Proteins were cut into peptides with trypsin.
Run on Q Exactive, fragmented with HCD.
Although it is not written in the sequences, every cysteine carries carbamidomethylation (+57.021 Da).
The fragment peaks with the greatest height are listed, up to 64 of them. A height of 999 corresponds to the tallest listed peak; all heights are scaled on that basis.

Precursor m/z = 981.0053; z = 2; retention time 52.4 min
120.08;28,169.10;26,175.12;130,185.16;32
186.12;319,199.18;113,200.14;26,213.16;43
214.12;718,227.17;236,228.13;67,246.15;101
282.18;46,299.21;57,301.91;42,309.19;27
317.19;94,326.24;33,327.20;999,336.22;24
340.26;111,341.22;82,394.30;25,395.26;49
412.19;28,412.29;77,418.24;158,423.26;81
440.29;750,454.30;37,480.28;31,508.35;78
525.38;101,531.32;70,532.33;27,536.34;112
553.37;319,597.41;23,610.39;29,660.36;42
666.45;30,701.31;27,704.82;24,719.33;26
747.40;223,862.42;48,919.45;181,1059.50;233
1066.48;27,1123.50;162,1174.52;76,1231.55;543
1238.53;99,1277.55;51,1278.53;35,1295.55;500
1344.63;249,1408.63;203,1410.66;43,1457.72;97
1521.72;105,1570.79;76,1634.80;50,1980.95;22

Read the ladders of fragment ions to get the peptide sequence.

The neutral mass is 1959.996 Da for the 2+ precursor at m/z 981.0053.

y series read C-terminus first; origin at water plus a proton (19.018):
y1 175.12: +156.10 = R
y2 246.15: +71.03 = A
y3 317.19: +71.04 = A
y4 418.24: +101.05 = T
y5 531.32: +113.08 = L/I
y6 660.36: +129.04 = E
y7 747.40: +87.04 = S
y8 862.42: +115.02 = D
y9 919.45: +57.03 = G
y10 1066.48: +147.03 = M(+15.99)
y11 1123.50: +57.02 = G
y12 1238.53: +115.03 = D
y13 1295.55: +57.02 = G
y14 1408.63: +113.08 = L/I
y15 1521.72: +113.09 = L/I
y16 1634.80: +113.08 = L/I
Delta mass, final y ion to intact peptide (MH+): 326.20 = a gap, not read here

Here is the b series, read from the N-terminus and starting from a proton (1.007):
b2 214.12: +213.11 = a gap (could be G + R, or N + V, in either order)
b3 327.20: +113.08 = L/I
b4 440.29: +113.09 = L/I
b5 553.37: +113.08 = L/I
b6 666.45: +113.08 = L/I

That gives <gap 213.11>LLLLGDGM[+15.9949]GDSELTAAR; these steps do not settle the rest. L = Leu or Ile.

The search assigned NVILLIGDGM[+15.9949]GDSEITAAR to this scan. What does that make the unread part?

The gap of 213.11 is NV, calculated 213.111.
Its calculated mass is 1959.994 Da, and the precursor gives 1959.996.

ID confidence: secure
Ions assigned: 175.12 (y1), 246.15 (y2), 317.19 (y3), 418.24 (y4), 531.32 (y5), 660.36 (y6), 747.40 (y7), 862.42 (y8), 919.45 (y9), 1066.48 (y10), 1123.50 (y11), 1238.53 (y12), 1295.55 (y13), 1408.63 (y14), 704.82 (y14(2+)), 1521.72 (y15), 1634.80 (y16), 214.12 (b2), 327.20 (b3), 440.29 (b4), 553.37 (b5), 666.45 (b6), 1059.50 (y11-64), 1174.52 (y12-64), 1231.55 (y13-64), 1278.53 (y13-17), 1344.63 (y14-64), 1457.72 (y15-64), 309.19 (b3-18), 423.26 (b4-17), 536.34 (b5-17), 186.12 (a2), 299.21 (a3), 412.29 (a4), 525.38 (a5), 185.16 (internal VI-28), 199.18 (internal IL-28), 213.16 (internal VI), 227.17 (internal IL), 326.24 (internal VIL), 340.26 (internal ILL)